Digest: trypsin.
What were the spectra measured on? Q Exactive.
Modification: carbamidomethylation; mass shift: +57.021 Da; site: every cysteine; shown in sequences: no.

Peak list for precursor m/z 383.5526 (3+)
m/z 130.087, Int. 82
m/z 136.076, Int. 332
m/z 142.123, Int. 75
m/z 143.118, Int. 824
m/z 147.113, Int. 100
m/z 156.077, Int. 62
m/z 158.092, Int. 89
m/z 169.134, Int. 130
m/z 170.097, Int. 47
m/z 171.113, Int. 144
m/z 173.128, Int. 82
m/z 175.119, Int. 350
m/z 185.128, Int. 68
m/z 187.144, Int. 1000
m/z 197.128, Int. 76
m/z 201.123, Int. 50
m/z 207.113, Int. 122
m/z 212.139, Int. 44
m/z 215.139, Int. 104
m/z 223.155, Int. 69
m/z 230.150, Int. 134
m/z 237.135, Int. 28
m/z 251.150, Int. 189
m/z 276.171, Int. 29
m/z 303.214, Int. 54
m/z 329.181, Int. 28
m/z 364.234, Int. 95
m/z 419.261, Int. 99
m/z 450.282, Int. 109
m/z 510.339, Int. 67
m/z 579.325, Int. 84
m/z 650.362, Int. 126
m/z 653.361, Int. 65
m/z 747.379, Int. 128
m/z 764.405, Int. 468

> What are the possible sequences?
AVTINAEFKR
Probability: 0.99

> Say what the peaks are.
143.118 [a2+], 158.092 [y1-NH3+], 171.113 [b2+], 173.128 [internal VT-CO], 175.119 [y1+], 187.144 [internal TI-CO], 197.128 [internal TI-H2O], 201.123 [internal VT], 215.139 [internal TI], 276.171 [internal FK], 303.214 [y2+], 329.181 [internal TIN], 450.282 [y3+], 579.325 [y4+], 650.362 [y5+], 747.379 [y6-NH3+], 764.405 [y6+]

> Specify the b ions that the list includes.
b2.

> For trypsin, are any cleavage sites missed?
Cleavage was missed after K9, for a total of 1.

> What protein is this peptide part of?
Cartilage intermediate layer protein (CILP, F7C2J3), residues 307 to 316.